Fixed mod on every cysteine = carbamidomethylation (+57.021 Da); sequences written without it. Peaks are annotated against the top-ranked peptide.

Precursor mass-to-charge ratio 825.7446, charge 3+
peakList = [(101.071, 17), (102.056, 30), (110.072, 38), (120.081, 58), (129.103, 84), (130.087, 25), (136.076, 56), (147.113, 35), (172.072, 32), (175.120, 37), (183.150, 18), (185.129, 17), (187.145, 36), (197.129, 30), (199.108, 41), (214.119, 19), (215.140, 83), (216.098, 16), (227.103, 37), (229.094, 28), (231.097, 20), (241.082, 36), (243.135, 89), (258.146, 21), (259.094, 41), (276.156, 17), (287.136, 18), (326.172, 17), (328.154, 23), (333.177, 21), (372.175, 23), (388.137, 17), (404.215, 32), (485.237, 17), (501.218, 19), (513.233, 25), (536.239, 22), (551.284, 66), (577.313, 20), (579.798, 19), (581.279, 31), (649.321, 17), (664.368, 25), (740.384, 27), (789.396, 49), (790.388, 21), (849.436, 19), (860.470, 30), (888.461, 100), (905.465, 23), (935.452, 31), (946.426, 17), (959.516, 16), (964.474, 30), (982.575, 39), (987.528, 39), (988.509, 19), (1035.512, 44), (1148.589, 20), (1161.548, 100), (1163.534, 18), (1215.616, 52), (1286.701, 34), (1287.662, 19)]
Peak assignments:
y1 147.113
y2 276.156
y4 536.239
y5 649.321
y8 935.452
y10 1161.548
y10²⁺ 581.279
b7 789.396
b8 888.461
b9 987.528
b10²⁺ 551.284
b11²⁺ 579.798
b12 1215.616
y1-H2O 129.103
y1-NH3 130.087
y2-H2O 258.146
a8 860.470
GGV internal 214.119
NGG internal 229.094
TNA internal 287.136
VPE internal 326.172
PETNA internal 513.233
imm E 102.056
imm F 120.081
Ranked matches: {"LDRDAFAVVNGGVPETNALMEEK": "99%"}
Modified residues: none
Molecular formula: C106H171N29O37S
Mass error: +0.3 ppm
Matched intensity: 44%
Backbone bonds with an ion: 12 of 22
From protein: Beta-apo-4'-carotenal oxygenase (ylo-1, Q1K615)
Measured neutral mass: 2474.212 Da

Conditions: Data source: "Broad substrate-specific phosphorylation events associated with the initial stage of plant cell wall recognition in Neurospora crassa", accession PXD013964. Biological source: Neurospora crassa. Enzymatic digestion was performed using trypsin. Note that the instrument was Q Exactive.